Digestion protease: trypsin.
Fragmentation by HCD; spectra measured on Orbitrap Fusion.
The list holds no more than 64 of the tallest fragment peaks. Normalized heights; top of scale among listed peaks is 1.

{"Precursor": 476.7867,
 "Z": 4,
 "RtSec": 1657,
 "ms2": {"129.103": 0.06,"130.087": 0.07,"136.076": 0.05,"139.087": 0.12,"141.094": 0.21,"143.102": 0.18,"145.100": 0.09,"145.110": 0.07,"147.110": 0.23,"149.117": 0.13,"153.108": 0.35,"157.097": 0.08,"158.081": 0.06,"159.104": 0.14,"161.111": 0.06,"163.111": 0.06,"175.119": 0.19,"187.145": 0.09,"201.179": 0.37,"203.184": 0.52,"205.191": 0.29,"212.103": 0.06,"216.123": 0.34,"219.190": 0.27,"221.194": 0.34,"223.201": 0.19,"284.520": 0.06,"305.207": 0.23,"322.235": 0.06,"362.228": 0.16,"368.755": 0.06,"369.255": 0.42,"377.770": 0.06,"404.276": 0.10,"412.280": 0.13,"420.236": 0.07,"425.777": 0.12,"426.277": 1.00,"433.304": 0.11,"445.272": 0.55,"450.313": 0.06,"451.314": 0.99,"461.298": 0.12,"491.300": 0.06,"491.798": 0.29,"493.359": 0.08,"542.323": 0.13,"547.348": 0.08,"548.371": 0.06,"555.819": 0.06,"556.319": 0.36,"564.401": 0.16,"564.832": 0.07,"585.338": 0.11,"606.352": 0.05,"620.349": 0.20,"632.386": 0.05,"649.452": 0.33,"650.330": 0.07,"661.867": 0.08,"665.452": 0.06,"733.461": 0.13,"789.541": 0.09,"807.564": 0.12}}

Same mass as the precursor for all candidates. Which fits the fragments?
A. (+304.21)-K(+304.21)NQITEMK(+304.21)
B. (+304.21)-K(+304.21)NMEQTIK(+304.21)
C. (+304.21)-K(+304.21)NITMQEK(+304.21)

Choice B ((+304.21)-K(+304.21)NMEQTIK(+304.21)). Series b and y, matched ions: 3 for A, 8 for B and 4 for C.

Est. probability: 99%
Identified fragments:
426.277,b2 2+
451.314,y1
369.255,b1 2+
556.319,b4 2+
491.798,b3 2+
305.207,intact tag
620.349,b5 2+
564.401,y2
433.304,y1-H2O
661.867,b6-H2O 2+
665.452,y3